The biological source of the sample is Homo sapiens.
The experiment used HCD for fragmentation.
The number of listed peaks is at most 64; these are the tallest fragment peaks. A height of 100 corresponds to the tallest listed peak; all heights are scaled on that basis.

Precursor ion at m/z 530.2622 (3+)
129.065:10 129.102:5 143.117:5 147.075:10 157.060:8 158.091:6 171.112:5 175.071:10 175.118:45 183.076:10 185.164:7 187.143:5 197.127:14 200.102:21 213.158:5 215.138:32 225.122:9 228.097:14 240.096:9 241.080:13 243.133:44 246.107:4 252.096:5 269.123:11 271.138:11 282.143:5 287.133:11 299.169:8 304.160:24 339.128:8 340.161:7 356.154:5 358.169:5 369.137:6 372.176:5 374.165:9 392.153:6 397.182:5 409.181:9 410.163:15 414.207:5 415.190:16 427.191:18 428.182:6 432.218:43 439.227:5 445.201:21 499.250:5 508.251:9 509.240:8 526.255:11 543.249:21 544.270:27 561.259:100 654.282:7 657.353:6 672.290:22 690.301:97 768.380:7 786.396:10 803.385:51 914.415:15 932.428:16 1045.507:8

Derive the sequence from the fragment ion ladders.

At charge 3+, a precursor m/z of 530.2622 gives a neutral mass of 1587.765 Da.

With water plus a proton (19.018) as the starting point, the y ladder from the C-terminus reads:
y1 175.118: +156.100 = R
y2 304.160: +129.042 = E
y3 432.218: +128.058 = Q
y4 561.259: +129.041 = E
y5 690.301: +129.042 = E
y6 803.385: +113.084 = L/I
y7 932.428: +129.043 = E
y8 1045.507: +113.079 = L/I
Last y ion to whole peptide (MH+): 543.27 = a gap, left open

In the b series, reading runs from the N-terminus and begins at a proton (1.007):
b2 175.071: +174.064 = possibly S + S
b3 246.107: +71.036 = A
b4 374.165: +128.058 = Q
b5 445.201: +71.036 = A
b6 544.270: +99.069 = V
b7 657.353: +113.083 = L/I
b8 786.396: +129.043 = E

These steps get as far as {174.064}AQAVLELEEQER, leaving the gaps open. Any L could be I.

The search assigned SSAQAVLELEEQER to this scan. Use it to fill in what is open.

- SS: calculated 174.064, observed 174.064
Whole peptide: calculated 1587.774 Da, measured 1587.765.

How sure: very strong
Peak assignments: 175.12 (y1 +R), 304.16 (y2 +E), 432.22 (y3 +Q), 561.26 (y4 +E), 690.30 (y5 +E), 803.39 (y6 +L), 932.43 (y7 +E), 1045.51 (y8 +L), 175.07 (b2 +SS), 246.11 (b3 +A), 374.17 (b4 +Q), 445.20 (b5 +A), 544.27 (b6 +V), 657.35 (b7 +L), 786.40 (b8 +E), 158.09 (y1-NH3), 287.13 (y2-NH3), 414.21 (y3-H2O), 415.19 (y3-NH3), 543.25 (y4-H2O), 672.29 (y5-H2O), 914.42 (y7-H2O), 157.06 (b2-H2O), 228.10 (b3-H2O), 356.15 (b4-H2O), 427.19 (b5-H2O), 526.26 (b6-H2O), 768.38 (b8-H2O), 147.08 (a2), 143.12 (int. AV-CO), 171.11 (int. AV), 185.16 (int. VL-CO), 200.10 (int. AQ), 213.16 (int. VL), 215.14 (int. LE-CO), 225.12 (int. LE-H2O), 243.13 (int. LE), 271.14 (int. AQA), 299.17 (int. QAV), 358.17 (int. SAQA), 372.18 (int. ELE)